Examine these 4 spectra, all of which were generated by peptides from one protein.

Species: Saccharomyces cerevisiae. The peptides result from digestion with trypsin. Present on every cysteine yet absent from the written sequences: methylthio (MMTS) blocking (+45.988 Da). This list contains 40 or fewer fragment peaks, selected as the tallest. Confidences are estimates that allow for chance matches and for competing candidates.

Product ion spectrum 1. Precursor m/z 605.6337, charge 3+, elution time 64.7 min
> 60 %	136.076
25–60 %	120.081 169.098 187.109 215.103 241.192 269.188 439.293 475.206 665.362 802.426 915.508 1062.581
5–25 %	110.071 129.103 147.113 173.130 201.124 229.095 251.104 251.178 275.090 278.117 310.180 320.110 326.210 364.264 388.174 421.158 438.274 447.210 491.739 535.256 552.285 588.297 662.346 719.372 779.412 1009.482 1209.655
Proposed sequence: VDYNNFFIHLQNYK 99%
Explained peaks:
147.113,y1
310.180,y2
552.285,y4
665.362,y5
802.426,y6
915.508,y7
1062.581,y8
1209.655,y9
662.346,y10²⁺
719.372,y11²⁺
215.103,b2
129.103,y1-H2O
535.256,y4-NH3
187.109,a2
229.095,internal-NN
278.117,internal-YN
110.071,imm(H)
120.081,imm(F)
136.076,imm(Y)

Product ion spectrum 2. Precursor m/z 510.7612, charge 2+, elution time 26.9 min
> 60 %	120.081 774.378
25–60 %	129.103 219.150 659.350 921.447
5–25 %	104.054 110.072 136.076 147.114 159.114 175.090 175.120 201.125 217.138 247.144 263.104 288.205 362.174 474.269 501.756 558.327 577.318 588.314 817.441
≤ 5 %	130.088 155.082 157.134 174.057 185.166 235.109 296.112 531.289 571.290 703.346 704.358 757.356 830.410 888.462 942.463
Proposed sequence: VFDANGELR 99%
Explained peaks:
175.120,y1
288.205,y2
474.269,y4
588.314,y5
659.350,y6
774.378,y7
921.447,y8
247.144,b2
362.174,b3
571.290,y5-NH3
757.356,y7-NH3
219.150,a2
501.756,precursor-H2O²⁺
235.109,internal-FD-CO
263.104,internal-FD
120.081,imm(F)

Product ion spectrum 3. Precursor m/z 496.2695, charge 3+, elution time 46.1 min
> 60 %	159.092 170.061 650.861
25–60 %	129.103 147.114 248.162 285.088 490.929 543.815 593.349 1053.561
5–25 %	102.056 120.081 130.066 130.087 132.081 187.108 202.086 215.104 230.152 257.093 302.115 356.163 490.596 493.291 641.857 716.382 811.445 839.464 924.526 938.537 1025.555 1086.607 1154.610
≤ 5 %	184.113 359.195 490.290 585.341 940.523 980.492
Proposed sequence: WDVTLRPELETK 99%
Explained peaks:
147.114,y1
248.162,y2
490.290,y4
716.382,y6
493.291,y8²⁺
543.815,y9²⁺
593.349,y10²⁺
650.861,y11²⁺
302.115,b2
129.103,y1-H2O
130.087,y1-NH3
230.152,y2-H2O
359.195,y3-H2O
641.857,y11-H2O²⁺
980.492,b8-NH3
490.596,precursor-NH3³⁺
187.108,internal-DV-CO
215.104,internal-DV
102.056,imm(E)
159.092,imm(W)
490.929,precursor-NH3³⁺+i

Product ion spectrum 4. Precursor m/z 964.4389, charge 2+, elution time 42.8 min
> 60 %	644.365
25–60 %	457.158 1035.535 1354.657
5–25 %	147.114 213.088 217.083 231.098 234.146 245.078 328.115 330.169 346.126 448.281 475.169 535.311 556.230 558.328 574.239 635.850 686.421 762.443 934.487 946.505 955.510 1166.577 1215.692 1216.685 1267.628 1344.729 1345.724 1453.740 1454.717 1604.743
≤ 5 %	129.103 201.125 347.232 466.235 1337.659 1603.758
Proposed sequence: DETEVSTMTGDNISTLSK 90%
Explained peaks:
147.114,y1
234.146,y2
347.232,y3
448.281,y4
535.311,y5
762.443,y7
934.487,y9
1035.535,y10
1166.577,y11
1267.628,y12
1354.657,y13
1453.740,y14
245.078,b2
346.126,b3
475.169,b4
574.239,b5
129.103,y1-H2O
328.115,b3-H2O
457.158,b4-H2O
556.230,b5-H2O
217.083,a2
201.125,internal-IS
213.088,internal-ET-H2O
231.098,internal-ET
330.169,internal-TEV

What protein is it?
Protein adenylyltransferase SelO, mitochondrial (FMP40, Q08968).

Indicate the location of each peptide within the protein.
DETEVSTMTGDNISTLSK (289-306), VDYNNFFIHLQNYK (499-512), VFDANGELR (560-568), WDVTLRPELETK (657-668).

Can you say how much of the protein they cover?
Out of 688 residues, 53; that is 8%.